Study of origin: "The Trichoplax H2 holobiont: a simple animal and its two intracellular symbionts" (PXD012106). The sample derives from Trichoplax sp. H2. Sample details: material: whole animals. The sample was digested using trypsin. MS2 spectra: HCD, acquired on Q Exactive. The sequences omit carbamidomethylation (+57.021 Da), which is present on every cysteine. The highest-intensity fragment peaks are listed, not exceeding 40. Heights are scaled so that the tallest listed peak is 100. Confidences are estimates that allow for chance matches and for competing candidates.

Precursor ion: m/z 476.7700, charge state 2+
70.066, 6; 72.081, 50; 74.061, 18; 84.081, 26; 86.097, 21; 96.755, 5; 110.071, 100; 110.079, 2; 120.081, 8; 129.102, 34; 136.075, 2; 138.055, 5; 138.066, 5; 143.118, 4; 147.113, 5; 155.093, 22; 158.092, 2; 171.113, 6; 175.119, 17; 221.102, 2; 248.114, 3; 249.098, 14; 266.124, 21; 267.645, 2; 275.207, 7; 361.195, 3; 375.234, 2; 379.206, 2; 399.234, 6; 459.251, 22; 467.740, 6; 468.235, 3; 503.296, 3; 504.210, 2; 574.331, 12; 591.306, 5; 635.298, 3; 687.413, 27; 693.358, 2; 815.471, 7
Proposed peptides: {"HQLAQSLR": "99%"}
Modifications: none
Calculated monoisotopic mass: 951.5250 Da
Error: +0.5 ppm
Share of listed intensity explained: 49%
Backbone bonds with an ion: 6 of 7
Stretches of unproven order: S6-L7
Assigned peaks:
- y1, 175.119
- y3, 375.234
- y4, 503.296
- y5, 574.331
- y6, 687.413
- y7, 815.471
- b2, 266.124
- b3, 379.206
- y1-NH3, 158.092
- y7-H2O²⁺, 399.234
- b2-H2O, 248.114
- b2-NH3, 249.098
- b3-H2O, 361.195
- immonium L/I, 86.097
- immonium H, 110.071